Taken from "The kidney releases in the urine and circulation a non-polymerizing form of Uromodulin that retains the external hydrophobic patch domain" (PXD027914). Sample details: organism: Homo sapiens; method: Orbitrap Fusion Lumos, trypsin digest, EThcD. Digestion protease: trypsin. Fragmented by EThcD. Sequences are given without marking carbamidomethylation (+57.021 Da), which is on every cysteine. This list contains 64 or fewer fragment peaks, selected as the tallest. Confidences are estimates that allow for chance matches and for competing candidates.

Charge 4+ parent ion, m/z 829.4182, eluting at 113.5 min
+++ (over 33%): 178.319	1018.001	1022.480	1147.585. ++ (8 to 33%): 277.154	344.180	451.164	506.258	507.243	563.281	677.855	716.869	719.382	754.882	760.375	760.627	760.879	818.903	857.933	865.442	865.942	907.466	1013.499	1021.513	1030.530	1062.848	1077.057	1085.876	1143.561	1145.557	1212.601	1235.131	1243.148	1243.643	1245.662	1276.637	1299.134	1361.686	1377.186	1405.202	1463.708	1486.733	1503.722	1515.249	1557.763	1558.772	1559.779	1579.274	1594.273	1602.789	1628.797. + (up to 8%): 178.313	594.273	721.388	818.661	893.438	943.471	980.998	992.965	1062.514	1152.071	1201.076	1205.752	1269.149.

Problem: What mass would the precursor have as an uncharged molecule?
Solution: 3313.644 Da, from (m/z − 1.00728) × 4.

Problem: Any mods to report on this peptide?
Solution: No modification to report.

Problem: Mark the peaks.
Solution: y(15)^2 (865.442), y(27)^4 (760.375), z(3) (344.180), z(4) (507.243), z(5) (594.273), z(7) (893.438), z(8) (1022.480), z(20)^2 (1143.561), z(21)^2 (1201.076), z(23)^2 (1299.134), z(24)^2 (1377.186), z(28)^3 (1062.514), b(2) (277.154), b(9) (1013.499), c(4) (506.258), c(5) (563.281), c(6) (719.382), c(9) (1030.530), c(10) (1145.557), c(13) (1503.722), c(14) (1602.789), c(21)^2 (1147.585), c(24)^2 (1361.686), c(25)^2 (1405.202), c(26)^2 (1486.733), c(27)^2 (1515.249), c(28)^2 (1579.274), z(10)+H (1276.637), y(27)^4 isotope (760.627), y(27)^4 2nd isotope (760.879), y(15)^2 isotope (865.942), z(28)^3 isotope (1062.848)

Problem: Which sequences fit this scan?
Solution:
#1 IYPDGRVPDDNPFVGQPGVRPEIWSYGQR, 0.99